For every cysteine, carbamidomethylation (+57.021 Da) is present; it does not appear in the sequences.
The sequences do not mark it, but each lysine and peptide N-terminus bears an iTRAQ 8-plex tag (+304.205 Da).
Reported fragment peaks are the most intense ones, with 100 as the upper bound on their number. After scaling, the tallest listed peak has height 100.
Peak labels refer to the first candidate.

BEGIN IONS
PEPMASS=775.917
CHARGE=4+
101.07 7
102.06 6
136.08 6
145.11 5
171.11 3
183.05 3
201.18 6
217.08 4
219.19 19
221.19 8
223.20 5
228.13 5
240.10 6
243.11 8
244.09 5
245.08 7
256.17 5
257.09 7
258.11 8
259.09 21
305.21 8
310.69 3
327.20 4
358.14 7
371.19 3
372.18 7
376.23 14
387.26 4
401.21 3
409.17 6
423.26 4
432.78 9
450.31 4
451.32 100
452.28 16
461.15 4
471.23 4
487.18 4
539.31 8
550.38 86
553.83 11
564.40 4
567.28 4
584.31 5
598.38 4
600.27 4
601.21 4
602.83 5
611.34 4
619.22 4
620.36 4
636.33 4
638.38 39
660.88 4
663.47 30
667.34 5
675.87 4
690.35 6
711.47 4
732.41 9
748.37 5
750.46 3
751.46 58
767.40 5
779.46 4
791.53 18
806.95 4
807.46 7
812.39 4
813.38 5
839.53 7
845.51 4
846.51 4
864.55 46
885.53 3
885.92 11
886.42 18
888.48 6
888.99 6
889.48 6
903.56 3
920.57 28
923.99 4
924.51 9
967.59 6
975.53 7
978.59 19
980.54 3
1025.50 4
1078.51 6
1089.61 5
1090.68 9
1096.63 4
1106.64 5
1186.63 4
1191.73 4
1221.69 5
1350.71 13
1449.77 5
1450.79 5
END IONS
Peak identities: {"451.32": "y1+", "550.38": "y2+", "663.47": "y3+", "791.53": "y4+", "920.57": "y5+", "1090.68": "y7+", "1191.73": "y8+", "660.88": "y9++", "452.28": "b1+", "539.31": "b2+", "638.38": "b3+", "751.46": "b4+", "864.55": "b5+", "978.59": "b6+", "1106.64": "b7+", "1221.69": "b8+", "1350.71": "b9+", "1449.77": "b10+", "903.56": "y5-NH3+", "620.36": "b3-H2O+", "1089.61": "b7-NH3+", "171.11": "GI internal", "217.08": "DT internal", "228.13": "LN internal", "240.10": "EQ-H2O internal", "243.11": "NQ internal", "244.09": "QD internal", "245.08": "DE internal", "258.11": "EQ internal", "358.14": "NQD internal", "371.19": "IEQ internal", "487.18": "NQDE internal", "101.07": "imm(Q)", "102.06": "imm(E)", "305.21": "whole tag"}
Proposed peptides: {"FSVLLNQDEVDTDETGIEQLVK": "confident, 99%"}
PTMs: only the fixed ones; Formula: C122[13C]14H222N32[15N]2O47; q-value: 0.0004

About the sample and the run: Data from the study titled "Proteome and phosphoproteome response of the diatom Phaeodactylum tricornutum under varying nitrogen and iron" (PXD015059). Sample from Phaeodactylum tricornutum. Proteolysis: trypsin. The mass spectrometer used for acquisition was LTQ Orbitrap Velos.